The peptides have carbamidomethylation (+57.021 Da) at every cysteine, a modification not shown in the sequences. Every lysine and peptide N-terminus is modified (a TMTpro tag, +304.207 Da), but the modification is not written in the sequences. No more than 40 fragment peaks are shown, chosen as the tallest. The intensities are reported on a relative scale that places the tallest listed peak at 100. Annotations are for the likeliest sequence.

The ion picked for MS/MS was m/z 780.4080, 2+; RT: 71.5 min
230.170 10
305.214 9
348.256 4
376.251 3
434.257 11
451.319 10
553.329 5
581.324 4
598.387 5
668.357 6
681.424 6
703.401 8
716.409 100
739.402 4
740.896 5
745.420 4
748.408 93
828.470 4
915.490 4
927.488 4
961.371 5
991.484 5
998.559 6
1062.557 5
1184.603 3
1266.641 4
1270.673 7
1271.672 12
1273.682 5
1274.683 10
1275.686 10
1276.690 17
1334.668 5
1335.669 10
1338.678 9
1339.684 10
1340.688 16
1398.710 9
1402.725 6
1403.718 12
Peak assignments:
- 305.214: cleaved tag
- 434.257: b1
- 451.319: y1
- 553.329: a2
- 581.324: b2
- 598.387: y2
- 668.357: b3
- 681.424: y3-CH4SO
- 745.420: y3
- 748.408: parent-CH4SO^2
- 915.490: y5-CH4SO
- 1062.557: y6-CH4SO
Peptide candidates: {"EFSM[Oxidation]M[Oxidation]FK": "very likely"}
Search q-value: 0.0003
From protein: Spectrin alpha chain, non-erythrocytic 1 (SPTAN1, Q13813)
Residues: 2327-2333
Species: Homo sapiens
Measured neutral mass: 1558.801 Da

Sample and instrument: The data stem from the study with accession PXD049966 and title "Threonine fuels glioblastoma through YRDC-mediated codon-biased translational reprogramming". Source organism: Homo sapiens. Sample details: strain: GSC456; material: glioblastoma stem cells; health: glioblastoma; fraction: 04. Proteins were digested with trypsin. Spectra were recorded on Orbitrap Fusion Lumos using HCD fragmentation.